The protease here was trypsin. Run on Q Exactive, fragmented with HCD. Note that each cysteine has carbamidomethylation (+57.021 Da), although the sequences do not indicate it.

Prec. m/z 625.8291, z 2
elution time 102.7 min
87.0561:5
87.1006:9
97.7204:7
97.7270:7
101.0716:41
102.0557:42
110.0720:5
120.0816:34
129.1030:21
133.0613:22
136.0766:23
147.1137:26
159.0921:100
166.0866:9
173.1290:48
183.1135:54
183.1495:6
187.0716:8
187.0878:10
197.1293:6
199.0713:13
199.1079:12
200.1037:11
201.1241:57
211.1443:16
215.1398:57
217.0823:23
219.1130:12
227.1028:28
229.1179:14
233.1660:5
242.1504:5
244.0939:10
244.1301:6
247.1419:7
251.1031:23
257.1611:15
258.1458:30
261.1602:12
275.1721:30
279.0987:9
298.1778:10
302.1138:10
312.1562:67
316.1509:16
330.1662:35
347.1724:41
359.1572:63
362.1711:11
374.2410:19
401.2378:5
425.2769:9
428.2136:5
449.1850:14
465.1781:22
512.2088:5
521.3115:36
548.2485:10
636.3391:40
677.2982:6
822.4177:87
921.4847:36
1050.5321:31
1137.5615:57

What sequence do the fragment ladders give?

The neutral mass is 1249.644 Da for the 2+ precursor at m/z 625.8291.

y series, read from the C-terminus, starting from water plus a proton (19.018):
y1 147.1137: +128.0959 = K
y2 275.1721: +128.0584 = Q
y3 374.2410: +99.0689 = V
y4 521.3115: +147.0705 = F
y5 636.3391: +115.0276 = D
y6 822.4177: +186.0786 = W
y7 921.4847: +99.0670 = V
y8 1050.5321: +129.0474 = E
y9 1137.5615: +87.0294 = S
From the final y ion to the whole peptide (MH+): 113.09 = L/I

From the N-terminus, the b series, with one proton (1.007) as its origin:
b2 201.1241: +200.1168 = possibly L/I + S, or T + V (order not shown)
b3 330.1662: +129.0421 = E

The matched peptide is ISEVWDFVQK, calculated mass 1249.634 Da. Telling L from I takes more than these masses.

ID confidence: firm
Annotated peaks:
  147.1137 y1
  275.1721 y2
  374.2410 y3
  521.3115 y4
  636.3391 y5
  822.4177 y6
  921.4847 y7
  1050.5321 y8
  1137.5615 y9
  201.1241 b2
  330.1662 b3
  129.1030 y1-H2O
  257.1611 y2-H2O
  258.1458 y2-NH3
  183.1135 b2-H2O
  312.1562 b3-H2O
  173.1290 a2
  199.0713 int SE-H2O
  217.0823 int SE
  229.1179 int EV
  302.1138 int WD
  316.1509 int SEV
  362.1711 int DFV
  449.1850 int WDF
  548.2485 int VWDF
  101.0716 immonium Q
  102.0557 immonium E
  120.0816 immonium F
  159.0921 immonium W